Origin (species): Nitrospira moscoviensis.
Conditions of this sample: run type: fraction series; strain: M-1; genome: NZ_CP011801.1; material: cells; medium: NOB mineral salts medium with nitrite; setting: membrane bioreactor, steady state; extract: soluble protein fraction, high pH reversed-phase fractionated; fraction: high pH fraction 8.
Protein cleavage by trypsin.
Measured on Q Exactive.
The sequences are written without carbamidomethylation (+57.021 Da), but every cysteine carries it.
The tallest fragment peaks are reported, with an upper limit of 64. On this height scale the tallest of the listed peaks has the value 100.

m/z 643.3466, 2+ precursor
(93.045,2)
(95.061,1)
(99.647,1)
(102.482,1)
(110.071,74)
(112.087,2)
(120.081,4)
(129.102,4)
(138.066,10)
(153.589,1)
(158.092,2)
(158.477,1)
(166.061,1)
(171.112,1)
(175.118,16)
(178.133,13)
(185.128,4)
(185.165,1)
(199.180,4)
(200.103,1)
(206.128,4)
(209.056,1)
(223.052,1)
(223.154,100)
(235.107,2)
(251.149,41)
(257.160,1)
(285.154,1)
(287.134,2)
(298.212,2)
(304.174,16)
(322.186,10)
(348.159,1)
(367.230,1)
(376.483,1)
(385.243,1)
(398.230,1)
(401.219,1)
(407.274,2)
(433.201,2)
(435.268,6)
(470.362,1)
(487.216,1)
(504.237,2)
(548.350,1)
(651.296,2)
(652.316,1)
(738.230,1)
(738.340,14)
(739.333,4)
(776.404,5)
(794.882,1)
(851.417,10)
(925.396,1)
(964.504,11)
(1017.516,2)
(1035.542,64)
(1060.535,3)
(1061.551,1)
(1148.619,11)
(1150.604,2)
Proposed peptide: HIALISFAEER
Assignment confidence: firm
Modified residues: none
Elemental formula: C58H92N16O17
Precursor error: -3.1 ppm
Explained intensity: 83%
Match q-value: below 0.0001
Source protein: Small ribosomal subunit protein bS18 (rpsR, A0A0K2G8B0)
Protein positions: 70-80
Taxon: Nitrospira moscoviensis
Measured neutral mass: 1284.679 Da
Marked peaks: imm. H 110.071, imm. R-NH3 112.087, imm. F 120.081, y1-NH3 158.092, y1 175.118, int. IA 185.128, a2 223.154, int. SF 235.107, b2 251.149, y2-NH3 287.134, int. IAL 298.212, b3-H2O 304.174, b3 322.186, int. ALIS 385.243, a4 407.274, y3 433.201, b4 435.268, y4-NH3 487.216, y4 504.237, b5 548.350, y5 651.296, y6 738.340, y7 851.417, y8 964.504, y9 1035.542, y10 1148.619